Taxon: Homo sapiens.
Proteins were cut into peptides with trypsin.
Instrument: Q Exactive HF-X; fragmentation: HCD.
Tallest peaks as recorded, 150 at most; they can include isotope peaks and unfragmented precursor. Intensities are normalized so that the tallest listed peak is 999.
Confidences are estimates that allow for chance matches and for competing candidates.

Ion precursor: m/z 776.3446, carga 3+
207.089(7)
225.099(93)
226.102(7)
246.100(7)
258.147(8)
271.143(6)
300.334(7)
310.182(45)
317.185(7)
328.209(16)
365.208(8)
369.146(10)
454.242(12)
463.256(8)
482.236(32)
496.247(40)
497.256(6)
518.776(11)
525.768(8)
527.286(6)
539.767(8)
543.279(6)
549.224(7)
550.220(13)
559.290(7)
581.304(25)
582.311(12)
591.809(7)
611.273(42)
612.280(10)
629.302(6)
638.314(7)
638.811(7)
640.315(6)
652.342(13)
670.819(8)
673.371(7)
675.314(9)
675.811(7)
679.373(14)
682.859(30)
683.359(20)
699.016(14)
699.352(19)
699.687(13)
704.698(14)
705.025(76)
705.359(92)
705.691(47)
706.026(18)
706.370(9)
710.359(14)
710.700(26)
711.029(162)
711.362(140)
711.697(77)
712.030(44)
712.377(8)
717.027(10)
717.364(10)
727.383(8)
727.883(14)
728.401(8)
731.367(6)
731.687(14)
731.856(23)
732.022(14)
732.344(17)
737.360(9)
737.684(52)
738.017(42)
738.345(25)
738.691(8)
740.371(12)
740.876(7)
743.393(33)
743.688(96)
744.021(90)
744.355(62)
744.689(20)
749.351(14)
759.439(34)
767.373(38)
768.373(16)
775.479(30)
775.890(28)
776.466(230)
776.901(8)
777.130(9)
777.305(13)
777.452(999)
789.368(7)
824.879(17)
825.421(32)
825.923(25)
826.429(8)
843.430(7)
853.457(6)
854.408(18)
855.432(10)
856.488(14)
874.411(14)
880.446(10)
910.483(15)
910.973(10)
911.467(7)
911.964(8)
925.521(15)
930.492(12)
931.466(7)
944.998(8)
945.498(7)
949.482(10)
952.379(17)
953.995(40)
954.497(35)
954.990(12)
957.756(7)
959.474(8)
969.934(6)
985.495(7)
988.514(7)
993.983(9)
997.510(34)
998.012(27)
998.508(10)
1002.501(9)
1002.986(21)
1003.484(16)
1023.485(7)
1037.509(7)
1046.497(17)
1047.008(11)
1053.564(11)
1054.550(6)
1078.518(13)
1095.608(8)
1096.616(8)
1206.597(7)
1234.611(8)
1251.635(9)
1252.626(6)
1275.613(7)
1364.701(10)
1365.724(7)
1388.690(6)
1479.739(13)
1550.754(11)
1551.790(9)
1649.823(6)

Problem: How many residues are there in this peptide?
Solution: 20 residues long.

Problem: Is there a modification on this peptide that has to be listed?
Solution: Yes, the peptide carries phosphorylation on S10, phosphorylation on S13, a SILAC label on K15 and a heavy SILAC label on R20.

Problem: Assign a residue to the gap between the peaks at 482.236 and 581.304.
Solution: Observed difference: 99.068. Matching residue: valine (V). Residue mass: 99.068.

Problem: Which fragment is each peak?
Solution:
- y2 +ER[Label:13C(6)], 310.182
- y4 +GE, 496.247
- y5 +D, 611.273
- y6 +K[Label:2H(4)], 743.393
- y8 +S[Phospho]L, 1023.485
- b2 +HS, 225.099
- b5 +SGI, 482.236
- b6 +V, 581.304
- b7 +A, 652.342
- b8 +D, 767.373
- b9 +L, 880.446
- y8-H3PO4²⁺, 463.256
- y9-H3PO4, 1053.564
- y9-H3PO4²⁺, 527.286
- y10-H3PO4²⁺, 591.809
- y14-H3PO4²⁺, 824.879
- y15-H3PO4²⁺, 874.411
- y18-H3PO4²⁺, 1002.986
- y19-H3PO4²⁺, 1046.497
- b2-H2O, 207.089
- b10-H3PO4, 949.482
- b11-H3PO4, 1078.518
- b11-H3PO4²⁺, 539.767
- a5, 454.242
- precursor-H3PO4³⁺, 743.688
- int(SGI), 258.147
- b2 13C, 226.102
- b6 13C, 582.311
- y5 13C, 612.280
- precursor-H3PO4³⁺ 13C, 744.021
- precursor-H3PO4³⁺ 13C2, 744.355
- precursor-H3PO4³⁺ 13C3, 744.689
- b8 13C, 768.373
- y18-H3PO4²⁺ 13C, 1003.484
- y19-H3PO4²⁺ 13C, 1047.008

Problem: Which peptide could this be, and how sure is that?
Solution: HSSGIVADLS[Phospho]EQS[Phospho]LK[Label:2H(4)]DGEER[Label:13C(6)], probability 99%

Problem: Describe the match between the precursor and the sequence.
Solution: Referenced to the computed m/z of 776.3448, the error is -0.2 ppm.

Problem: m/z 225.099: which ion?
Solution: The ion observed at m/z 225.099 is b2. It represents the first 2 residues (HS), charge 1+.

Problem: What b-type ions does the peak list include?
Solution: b2, b5, b6, b7, b8 and b9.

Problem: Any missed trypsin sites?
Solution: The peptide contains none.